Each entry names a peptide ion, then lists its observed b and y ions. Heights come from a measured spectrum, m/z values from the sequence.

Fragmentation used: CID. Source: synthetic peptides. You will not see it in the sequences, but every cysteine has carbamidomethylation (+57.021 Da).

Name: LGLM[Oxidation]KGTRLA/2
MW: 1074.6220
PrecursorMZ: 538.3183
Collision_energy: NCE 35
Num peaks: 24
171.113 2 b2
203.139 2 y2
259.158 1 y5²⁺
284.197 10 b3
323.206 2 y6²⁺
359.202 8 b7²⁺
359.240 8 y3
396.723 35 y7²⁺
431.232 28 b4
437.252 29 b8²⁺
453.266 38 y8²⁺
460.288 13 y4
481.776 50 y9²⁺
493.794 54 b9²⁺
517.309 100 y5
559.327 8 b5
616.349 4 b6
645.404 50 y6
717.396 4 b7
792.440 15 y7
873.497 4 b8
905.524 1 y8
962.545 1 y9
986.582 1 b9

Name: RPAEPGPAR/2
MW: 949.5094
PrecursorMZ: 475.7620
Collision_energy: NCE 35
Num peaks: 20
175.119 17 y1
227.624 1 b4²⁺
246.156 1 y2
249.145 4 y5²⁺
254.161 7 b2
276.150 6 b5²⁺
325.198 2 b3
343.209 9 y3
388.706 1 b8²⁺
397.711 100 y8²⁺
400.230 18 y4
454.241 64 b4
497.283 70 y5
551.294 8 b5
608.315 10 b6
626.326 3 y6
697.363 5 y7
705.368 9 b7
776.405 17 b8
794.416 32 y8

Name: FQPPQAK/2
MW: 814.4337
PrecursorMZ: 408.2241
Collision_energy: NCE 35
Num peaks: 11
147.113 1 y1
218.150 1 y2
270.661 1 y5²⁺
276.134 62 b2
346.208 1 y3
373.187 1 b3
443.261 1 y4
540.314 100 y5
598.298 1 b5
668.373 1 y6
669.336 1 b6

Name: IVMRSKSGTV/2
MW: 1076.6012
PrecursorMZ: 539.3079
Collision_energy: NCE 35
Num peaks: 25
213.160 28 b2
219.134 6 y2
246.145 10 y5²⁺
276.155 3 y3
294.170 1 b5²⁺
344.200 2 b3
358.218 2 b6²⁺
363.187 3 y4
367.711 2 y7²⁺
401.734 8 b7²⁺
430.245 10 b8²⁺
433.232 36 y8²⁺
480.768 65 b9²⁺
482.766 58 y9²⁺
491.282 14 y5
500.301 26 b4
578.314 14 y6
587.333 6 b5
715.428 86 b6
734.416 17 y7
802.460 15 b7
859.482 24 b8
865.456 100 y8
960.530 2 b9
964.524 11 y9